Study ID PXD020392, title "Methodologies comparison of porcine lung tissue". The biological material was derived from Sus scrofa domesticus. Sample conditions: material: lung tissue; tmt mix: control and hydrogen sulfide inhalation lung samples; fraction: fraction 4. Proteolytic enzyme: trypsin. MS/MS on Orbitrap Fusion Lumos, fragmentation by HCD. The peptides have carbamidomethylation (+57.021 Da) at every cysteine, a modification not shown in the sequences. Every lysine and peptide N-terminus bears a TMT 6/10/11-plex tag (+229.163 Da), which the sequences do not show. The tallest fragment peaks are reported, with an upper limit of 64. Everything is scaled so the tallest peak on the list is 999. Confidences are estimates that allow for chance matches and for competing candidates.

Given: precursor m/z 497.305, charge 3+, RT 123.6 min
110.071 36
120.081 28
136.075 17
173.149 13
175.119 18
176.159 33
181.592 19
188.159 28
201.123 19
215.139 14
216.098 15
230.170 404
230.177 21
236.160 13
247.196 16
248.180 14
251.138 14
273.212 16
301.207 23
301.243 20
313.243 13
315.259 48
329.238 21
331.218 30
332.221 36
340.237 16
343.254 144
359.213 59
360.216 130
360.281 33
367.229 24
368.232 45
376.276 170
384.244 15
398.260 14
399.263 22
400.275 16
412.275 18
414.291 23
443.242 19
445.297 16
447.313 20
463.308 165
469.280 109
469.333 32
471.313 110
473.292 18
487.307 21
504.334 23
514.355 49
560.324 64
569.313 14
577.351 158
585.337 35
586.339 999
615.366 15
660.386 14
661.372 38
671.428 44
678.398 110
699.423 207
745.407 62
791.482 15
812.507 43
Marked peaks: 376.276 y1+, 463.308 y2+, 577.351 y3+, 678.398 y4+, 791.482 y5+, 343.254 b1+, 471.313 b2+, 586.339 b3+, 699.423 b4+, 812.507 b5+, 445.297 y2-H2O+, 560.324 y3-NH3+, 660.386 y4-H2O+, 661.372 y4-NH3+, 569.313 b3-NH3+, 315.259 a1+, 671.428 a4+, 215.139 LT internal, 216.098 TN internal, 230.170 intact tag
Match: LQDILTNSK
Assignment confidence: 0.99
Also possible: n/a
Modified residues: only the fixed ones; Monoisotopic mass: 1488.8917 Da; Explained intensity: 69%; Cleavages seen: 8 of 8; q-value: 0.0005